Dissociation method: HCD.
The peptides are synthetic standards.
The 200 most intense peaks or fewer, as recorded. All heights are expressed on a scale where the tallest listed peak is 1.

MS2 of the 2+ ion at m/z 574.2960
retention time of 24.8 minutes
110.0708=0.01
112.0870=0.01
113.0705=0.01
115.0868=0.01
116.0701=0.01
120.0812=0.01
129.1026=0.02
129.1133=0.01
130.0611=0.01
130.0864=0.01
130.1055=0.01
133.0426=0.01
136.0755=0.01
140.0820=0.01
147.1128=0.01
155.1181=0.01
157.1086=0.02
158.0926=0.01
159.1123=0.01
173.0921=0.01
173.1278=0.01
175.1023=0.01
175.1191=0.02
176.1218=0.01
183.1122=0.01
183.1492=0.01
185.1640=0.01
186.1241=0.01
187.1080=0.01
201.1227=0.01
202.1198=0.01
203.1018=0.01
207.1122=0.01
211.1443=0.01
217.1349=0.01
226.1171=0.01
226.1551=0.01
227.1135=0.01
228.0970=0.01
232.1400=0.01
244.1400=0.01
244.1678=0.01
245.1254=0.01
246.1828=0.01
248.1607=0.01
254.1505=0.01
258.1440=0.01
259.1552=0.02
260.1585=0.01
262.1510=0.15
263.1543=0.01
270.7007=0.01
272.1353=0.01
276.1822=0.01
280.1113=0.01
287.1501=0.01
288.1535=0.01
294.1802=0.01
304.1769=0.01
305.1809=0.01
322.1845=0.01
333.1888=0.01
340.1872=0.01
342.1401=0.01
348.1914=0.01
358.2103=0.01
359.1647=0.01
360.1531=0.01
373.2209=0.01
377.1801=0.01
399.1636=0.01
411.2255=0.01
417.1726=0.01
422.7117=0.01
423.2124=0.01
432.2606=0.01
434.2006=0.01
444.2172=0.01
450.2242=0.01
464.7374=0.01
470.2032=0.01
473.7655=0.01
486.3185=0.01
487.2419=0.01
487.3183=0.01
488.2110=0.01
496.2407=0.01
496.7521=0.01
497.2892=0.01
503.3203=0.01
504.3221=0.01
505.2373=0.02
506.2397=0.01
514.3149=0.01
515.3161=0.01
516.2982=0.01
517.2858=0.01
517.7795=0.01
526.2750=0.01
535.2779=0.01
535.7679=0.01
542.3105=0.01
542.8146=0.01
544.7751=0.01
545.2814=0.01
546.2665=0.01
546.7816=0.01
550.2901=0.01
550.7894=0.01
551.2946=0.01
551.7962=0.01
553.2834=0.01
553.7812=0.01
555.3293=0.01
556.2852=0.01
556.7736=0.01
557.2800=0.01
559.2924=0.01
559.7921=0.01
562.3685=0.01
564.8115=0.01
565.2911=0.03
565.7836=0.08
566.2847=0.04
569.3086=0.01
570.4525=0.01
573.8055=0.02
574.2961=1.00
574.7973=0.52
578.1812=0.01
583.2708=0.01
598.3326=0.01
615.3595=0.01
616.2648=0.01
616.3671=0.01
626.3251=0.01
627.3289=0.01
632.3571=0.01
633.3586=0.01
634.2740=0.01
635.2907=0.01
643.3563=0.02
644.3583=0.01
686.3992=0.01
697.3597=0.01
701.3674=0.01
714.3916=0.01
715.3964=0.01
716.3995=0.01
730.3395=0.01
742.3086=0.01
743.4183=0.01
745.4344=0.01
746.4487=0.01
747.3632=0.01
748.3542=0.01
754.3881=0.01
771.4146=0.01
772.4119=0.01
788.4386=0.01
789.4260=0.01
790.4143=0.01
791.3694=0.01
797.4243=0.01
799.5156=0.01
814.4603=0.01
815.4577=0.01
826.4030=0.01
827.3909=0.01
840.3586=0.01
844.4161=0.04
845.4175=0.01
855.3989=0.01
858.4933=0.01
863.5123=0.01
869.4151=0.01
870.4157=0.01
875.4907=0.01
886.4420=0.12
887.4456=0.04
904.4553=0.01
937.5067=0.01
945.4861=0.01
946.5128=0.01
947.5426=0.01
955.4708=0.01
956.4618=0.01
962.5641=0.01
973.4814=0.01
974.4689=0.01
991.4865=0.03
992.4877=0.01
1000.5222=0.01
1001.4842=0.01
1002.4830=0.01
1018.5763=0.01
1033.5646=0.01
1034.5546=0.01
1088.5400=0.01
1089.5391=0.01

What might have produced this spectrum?
RFPIEAGDSR
How sure: firm

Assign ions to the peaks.
* 112.0870 = imm. R-NH3
* 120.0812 = imm. F
* 129.1133 = a1
* 157.1086 = y1-H2O
* 158.0926 = y1-NH3
* 175.1191 = y1
* 176.1218 = y1 isotope
* 183.1492 = int. PI-CO
* 211.1443 = int. PI
* 244.1400 = y2-H2O
* 245.1254 = y2-NH3
* 262.1510 = y2
* 263.1543 = y2 isotope
* 276.1822 = a2
* 287.1501 = b2-NH3
* 288.1535 = b2-NH3 isotope
* 304.1769 = b2
* 305.1809 = b2 isotope
* 322.1845 = b5 2+
* 340.1872 = int. PIE
* 358.2103 = int. FPI
* 359.1647 = y3-H2O
* 360.1531 = y3-NH3
* 377.1801 = y3
* 411.2255 = int. PIEA
* 417.1726 = y4-NH3
* 422.7117 = y8 2+
* 423.2124 = y8 2+ isotope
* 434.2006 = y4
* 486.3185 = a4
* 487.2419 = b9 2+
* 487.3183 = a4 isotope
* 488.2110 = y5-NH3
* 496.2407 = y9 2+
* 497.2892 = b4-NH3
* 505.2373 = y5
* 506.2397 = y5 isotope
* 514.3149 = b4
* 515.3161 = b4 isotope
* 565.2911 = precursor-H2O 2+
* 565.7836 = precursor-NH3 2+
* 566.2847 = precursor-NH3 2+ isotope
* 574.2961 = precursor 2+
* 574.7973 = precursor 2+ isotope
* 583.2708 = int. PIEAGD
* 615.3595 = a5
* 616.2648 = y6-H2O
* 616.3671 = a5 isotope
* 626.3251 = b5-NH3
* 627.3289 = b5-NH3 isotope
* 634.2740 = y6
* 643.3563 = b5
* 644.3583 = b5 isotope
* 686.3992 = a6
* 714.3916 = b6
* 730.3395 = y7-NH3
* 743.4183 = a7
* 747.3632 = y7
* 754.3881 = b7-NH3
* 771.4146 = b7
* 772.4119 = b7 isotope
* 826.4030 = y8-H2O
* 827.3909 = y8-NH3
* 844.4161 = y8
* 845.4175 = y8 isotope
* 869.4151 = b8-NH3
* 870.4157 = b8-NH3 isotope
* 886.4420 = b8
* 887.4456 = b8 isotope
* 955.4708 = b9-H2O
* 973.4814 = b9
* 991.4865 = y9
* 992.4877 = y9 isotope

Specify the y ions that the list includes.
y1, y2, y3, y4, y5, y6, y7, y8 and y9.